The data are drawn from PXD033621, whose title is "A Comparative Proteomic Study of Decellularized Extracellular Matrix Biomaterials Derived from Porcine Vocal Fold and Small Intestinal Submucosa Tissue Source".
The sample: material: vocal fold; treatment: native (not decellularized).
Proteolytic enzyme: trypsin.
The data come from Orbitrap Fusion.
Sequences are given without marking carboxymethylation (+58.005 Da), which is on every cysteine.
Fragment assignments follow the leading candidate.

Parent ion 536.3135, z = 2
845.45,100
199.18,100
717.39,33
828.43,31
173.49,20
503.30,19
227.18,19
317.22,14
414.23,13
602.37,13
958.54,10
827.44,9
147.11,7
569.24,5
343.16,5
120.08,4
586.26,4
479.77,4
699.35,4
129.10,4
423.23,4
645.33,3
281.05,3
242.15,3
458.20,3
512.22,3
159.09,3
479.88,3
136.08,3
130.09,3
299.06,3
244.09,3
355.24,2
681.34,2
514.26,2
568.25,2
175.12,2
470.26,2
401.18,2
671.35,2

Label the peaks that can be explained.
{"147.11": "y1", "317.22": "y3", "503.30": "y4", "602.37": "y5", "717.39": "y6", "845.45": "y7", "423.23": "y7++", "958.54": "y8", "479.77": "y8++", "227.18": "b2", "355.24": "b3", "470.26": "b4", "129.10": "y1-H2O", "130.09": "y1-NH3", "827.44": "y7-H2O", "828.43": "y7-NH3", "414.23": "y7-H2O++", "199.18": "a2", "242.15": "internal IQ", "244.09": "internal QD", "343.16": "internal QDV", "401.18": "internal DVW", "458.20": "internal DVWG", "159.09": "imm(W)"}

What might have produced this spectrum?
LIQDVWGIK - 0.99

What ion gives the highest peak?
The ion at m/z 845.45 is y7, corresponding to the last 7 residues (QDVWGIK), charge 1+.

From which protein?
Vitronectin (VTN, P48819), residues 172 to 180; number of other genes with the same peptide: 26.

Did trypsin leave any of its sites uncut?
None.